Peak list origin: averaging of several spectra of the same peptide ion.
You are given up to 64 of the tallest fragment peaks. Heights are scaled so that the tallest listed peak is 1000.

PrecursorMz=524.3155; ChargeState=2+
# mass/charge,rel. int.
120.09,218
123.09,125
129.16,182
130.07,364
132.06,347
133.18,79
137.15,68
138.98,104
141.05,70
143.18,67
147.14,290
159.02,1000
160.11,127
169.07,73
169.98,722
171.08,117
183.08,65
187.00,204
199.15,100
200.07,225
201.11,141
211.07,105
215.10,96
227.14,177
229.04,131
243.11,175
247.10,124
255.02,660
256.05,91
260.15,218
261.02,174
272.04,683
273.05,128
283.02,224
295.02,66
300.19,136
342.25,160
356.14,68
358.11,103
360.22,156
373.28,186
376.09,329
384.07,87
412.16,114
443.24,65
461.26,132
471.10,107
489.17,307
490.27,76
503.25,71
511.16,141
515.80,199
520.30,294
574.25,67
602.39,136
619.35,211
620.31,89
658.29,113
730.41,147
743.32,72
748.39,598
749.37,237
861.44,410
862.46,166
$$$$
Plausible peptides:
  WLEVFLIK (very strong, 99%)
Modified residues: none
Intensity explained: 37%
Residues whose order the peaks leave open: none
Fragment assignments: 272.04 = a2, 748.39 = y6, 861.44 = y7, 130.07 = y1-NH3, 520.30 = y4, 147.14 = y1, 749.37 = y6 isotope, 120.09 = Imm-F, 260.15 = y2, 619.35 = y5, 373.28 = y3, 243.11 = y2-NH3, 862.46 = y7 isotope, 730.41 = y6-H2O, 300.19 = b2, 602.39 = y5-NH3, 620.31 = y5 isotope, 503.25 = y4-NH3, 356.14 = y3-NH3

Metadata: The sample was prepared from Zea mays. The spectra were recorded with HCD fragmentation. Low-resolution MS/MS; allow 0.5 m/z on fragment masses.